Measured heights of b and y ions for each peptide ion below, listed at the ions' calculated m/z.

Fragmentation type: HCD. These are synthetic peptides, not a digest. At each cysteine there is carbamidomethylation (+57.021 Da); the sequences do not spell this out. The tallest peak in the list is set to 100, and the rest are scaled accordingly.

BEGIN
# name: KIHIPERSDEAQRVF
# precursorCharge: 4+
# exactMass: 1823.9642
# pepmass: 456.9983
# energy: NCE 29
Product m/z, rel_int, Ion
166.086, 5, y1
190.126, 2, b3^2
246.668, 3, b4^2
310.679, 1, y5^2
359.533, 2, b9^3
379.245, 37, b3
402.547, 2, b10^3
421.256, 6, y3
426.226, 1, b11^3
445.221, 36, y11^3
482.916, 2, y12^3
492.329, 5, b4
520.946, 3, b13^3
528.602, 1, y13^3
549.314, 13, y4
553.969, 2, b14^3
566.297, 4, y14^3
603.317, 7, b10^2
618.802, 5, y10^2
620.352, 4, y5
638.836, 2, b11^2
667.328, 100, y11^2
723.870, 3, y12^2
749.394, 2, y6
END

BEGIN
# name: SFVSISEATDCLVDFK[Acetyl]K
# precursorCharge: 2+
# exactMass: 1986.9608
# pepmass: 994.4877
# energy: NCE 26
Product m/z, rel_int, Ion
147.113, 3, y1
235.108, 41, b2
317.218, 19, y2
334.176, 22, b3
421.208, 17, b4
464.287, 15, y3
534.292, 3, b5
579.314, 43, y4
621.324, 3, b6
678.382, 10, y5
750.367, 3, b7
791.466, 7, y6
951.497, 18, y7
1066.524, 24, y8
1167.571, 43, y9
1238.609, 46, y10
1367.651, 30, y11
1454.683, 100, y12
1567.767, 12, y13
1654.799, 21, y14
END

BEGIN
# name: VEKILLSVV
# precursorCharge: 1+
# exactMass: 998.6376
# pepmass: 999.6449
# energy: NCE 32
Product m/z, rel_int, Ion
217.155, 2, y2
229.118, 10, b2
304.187, 2, y3
357.213, 31, b3
417.271, 1, y4
470.297, 100, b4
530.355, 2, y5
583.381, 80, b5
696.465, 51, b6
771.534, 7, y7
783.497, 24, b7
882.566, 23, b8
900.576, 2, y8
END

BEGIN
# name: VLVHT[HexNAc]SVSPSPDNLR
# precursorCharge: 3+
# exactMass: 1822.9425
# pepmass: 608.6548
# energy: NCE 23
Product m/z, rel_int, Ion
175.119, 3, y1
213.160, 8, b2
307.666, 24, y5^2
312.228, 1, b3
351.182, 1, y6^2
399.709, 78, y7^2
402.246, 10, y3
443.225, 25, y8^2
449.287, 15, b4
513.777, 1, b8^2
517.273, 1, y4
614.326, 56, y5
701.358, 13, y6
798.410, 100, y7
885.442, 44, y8
939.515, 6, b7
984.511, 8, y9
1026.547, 9, b8
1071.543, 16, y10
END

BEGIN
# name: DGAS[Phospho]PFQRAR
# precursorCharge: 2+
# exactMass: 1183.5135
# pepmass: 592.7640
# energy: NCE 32
Product m/z, rel_int, Ion
173.056, 5, b2
175.119, 19, y1
246.156, 8, y2
387.722, 100, y6^2
402.257, 4, y3
774.437, 3, y6
END

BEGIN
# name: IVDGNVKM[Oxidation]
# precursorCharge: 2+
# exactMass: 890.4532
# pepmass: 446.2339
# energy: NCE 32
Product m/z, rel_int, Ion
166.053, 15, y1
213.160, 38, b2
294.148, 97, y2
328.187, 4, b3
340.158, 2, y6^2
393.217, 18, y3
507.260, 4, y4
564.281, 30, y5
679.308, 100, y6
778.376, 38, y7
END

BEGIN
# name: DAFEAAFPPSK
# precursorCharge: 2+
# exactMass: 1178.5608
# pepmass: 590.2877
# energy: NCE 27
Product m/z, rel_int, Ion
147.113, 3, y1
187.071, 18, b2
234.145, 1, y2
331.198, 9, y3
334.140, 22, b3
428.250, 100, y4
463.182, 12, b4
497.256, 16, y9^2
534.219, 10, b5
575.319, 28, y5
605.257, 16, b6
646.356, 35, y6
717.393, 74, y7
752.325, 6, b7
846.436, 48, y8
993.504, 17, y9
END